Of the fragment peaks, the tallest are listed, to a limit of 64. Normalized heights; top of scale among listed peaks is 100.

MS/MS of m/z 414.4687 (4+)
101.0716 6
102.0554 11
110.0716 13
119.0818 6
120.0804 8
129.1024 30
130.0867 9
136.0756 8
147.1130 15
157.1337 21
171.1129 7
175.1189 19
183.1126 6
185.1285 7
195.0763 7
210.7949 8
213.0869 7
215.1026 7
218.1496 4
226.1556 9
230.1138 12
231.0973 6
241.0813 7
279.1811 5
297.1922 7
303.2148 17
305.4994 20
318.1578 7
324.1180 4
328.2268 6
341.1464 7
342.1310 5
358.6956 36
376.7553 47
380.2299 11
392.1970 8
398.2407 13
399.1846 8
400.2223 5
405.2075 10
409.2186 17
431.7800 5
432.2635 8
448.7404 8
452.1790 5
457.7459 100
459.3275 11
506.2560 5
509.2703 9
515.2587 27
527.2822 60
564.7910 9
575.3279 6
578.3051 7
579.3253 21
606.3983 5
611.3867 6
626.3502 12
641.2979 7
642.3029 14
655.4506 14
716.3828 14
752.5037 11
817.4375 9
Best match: KPATEVDPTHFEKR (prob. 0.99)
Modified residues: none; Neutral mass: 1653.846 Da; Residues the ladder does not order: K1-P2, F11-E12
Assignments: 102.0554 [immonium E], 110.0716 [immonium H], 120.0804 [immonium F], 175.1189 [y1+], 213.0869 [internal-DP], 215.1026 [internal-VD], 226.1556 [b2+], 231.0973 [internal-TE], 279.1811 [b3-H2O+], 297.1922 [b3+], 303.2148 [y2+], 305.4994 [y7+++], 358.6956 [y5++], 380.2299 [b4-H2O+], 398.2407 [b4+], 399.1846 [internal-PATE], 409.2186 [y6++], 448.7404 [y7-H2O++], 457.7459 [y7++], 506.2560 [y8-H2O++], 509.2703 [b5-H2O+], 515.2587 [y8++], 527.2822 [b5+], 564.7910 [y9++], 579.3253 [y4+], 626.3502 [b6+], 716.3828 [y5+], 817.4375 [y6+]

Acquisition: Source species: Homo sapiens. Experimental condition: material: cultured breast cancer cells. Protease used: trypsin. The method of fragmentation was HCD.